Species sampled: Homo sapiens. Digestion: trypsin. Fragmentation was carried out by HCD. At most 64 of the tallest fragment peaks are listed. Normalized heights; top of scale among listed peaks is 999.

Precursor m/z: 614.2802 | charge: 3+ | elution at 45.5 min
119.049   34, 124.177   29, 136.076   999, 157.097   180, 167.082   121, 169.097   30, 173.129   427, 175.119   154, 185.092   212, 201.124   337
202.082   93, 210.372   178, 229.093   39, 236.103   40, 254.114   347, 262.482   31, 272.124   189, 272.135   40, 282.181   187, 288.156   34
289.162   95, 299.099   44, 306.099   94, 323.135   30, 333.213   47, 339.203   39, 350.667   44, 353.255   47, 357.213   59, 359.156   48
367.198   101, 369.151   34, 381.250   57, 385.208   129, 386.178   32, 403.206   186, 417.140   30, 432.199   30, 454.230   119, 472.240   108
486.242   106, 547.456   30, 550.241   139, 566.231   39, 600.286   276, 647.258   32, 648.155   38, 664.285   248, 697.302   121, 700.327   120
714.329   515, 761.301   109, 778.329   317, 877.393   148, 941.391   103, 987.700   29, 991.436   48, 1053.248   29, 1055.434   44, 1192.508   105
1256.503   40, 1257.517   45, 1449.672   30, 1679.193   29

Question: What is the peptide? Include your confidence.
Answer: ISPSSLSNNYNNM[+15.9949]NNR
Confidence in the match: 0.99
Alternatives: none in contention

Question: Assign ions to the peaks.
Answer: immonium Y (136.08); int(SP-28) (157.10); int(SP-18) (167.08); a2 (173.13); y1 (175.12); int(SP) (185.09); b2 (201.12); int(SN) (202.08); int(NN) (229.09); int(SPS-18) (254.11); int(SPS) (272.12); y2-17 (272.14); int(SSL) (288.16); y2 (289.16); a4 (357.21); int(SPSS) (359.16); b4-18 (367.20); b4 (385.21); y3-17 (386.18); y3 (403.21); b5-18 (454.23); b5 (472.24); y4-64 (486.24); y4 (550.24); y5-64 (600.29); y5-17 (647.26); y5 (664.29); y6-64 (714.33); y6-17 (761.30); y6 (778.33); y7-64 (877.39); y7 (941.39); y8-64 (991.44); y8 (1055.43); y10-64 (1192.51); y10 (1256.50); y10 13C (1257.52)

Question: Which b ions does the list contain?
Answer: b2, b4 and b5.